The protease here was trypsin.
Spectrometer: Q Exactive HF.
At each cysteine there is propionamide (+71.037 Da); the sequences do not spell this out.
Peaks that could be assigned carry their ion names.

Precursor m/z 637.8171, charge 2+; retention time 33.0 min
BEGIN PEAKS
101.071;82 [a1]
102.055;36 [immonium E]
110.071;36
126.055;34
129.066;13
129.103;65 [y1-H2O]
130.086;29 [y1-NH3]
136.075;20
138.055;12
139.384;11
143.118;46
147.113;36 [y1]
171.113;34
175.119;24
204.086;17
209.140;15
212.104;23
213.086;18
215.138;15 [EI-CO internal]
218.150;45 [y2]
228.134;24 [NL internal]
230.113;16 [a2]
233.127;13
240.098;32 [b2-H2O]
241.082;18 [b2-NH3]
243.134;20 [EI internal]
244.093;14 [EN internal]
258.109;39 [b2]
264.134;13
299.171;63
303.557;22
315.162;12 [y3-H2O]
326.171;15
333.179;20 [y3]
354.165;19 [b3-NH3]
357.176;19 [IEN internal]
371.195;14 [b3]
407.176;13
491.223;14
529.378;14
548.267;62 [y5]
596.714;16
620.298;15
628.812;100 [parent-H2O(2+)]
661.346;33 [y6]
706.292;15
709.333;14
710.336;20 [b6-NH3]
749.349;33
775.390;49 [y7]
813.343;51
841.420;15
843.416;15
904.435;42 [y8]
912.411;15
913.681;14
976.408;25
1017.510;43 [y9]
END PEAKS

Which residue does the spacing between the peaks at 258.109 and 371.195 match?
The separation is 113.086, consistent with leucine or isoleucine (L/I) at residue mass 113.084.

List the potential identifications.
QEIENLSQDAK (confident)

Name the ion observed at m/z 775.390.
The m/z 775.390 peak is y7, meaning the last 7 residues (NLSQDAK), charge 1+.

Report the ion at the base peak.
Ion: parent-H2O(2+). m/z: 628.812. Corresponds to the whole peptide after loss of water.

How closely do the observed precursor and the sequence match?
Expected m/z 637.8148; deviation +3.6 ppm.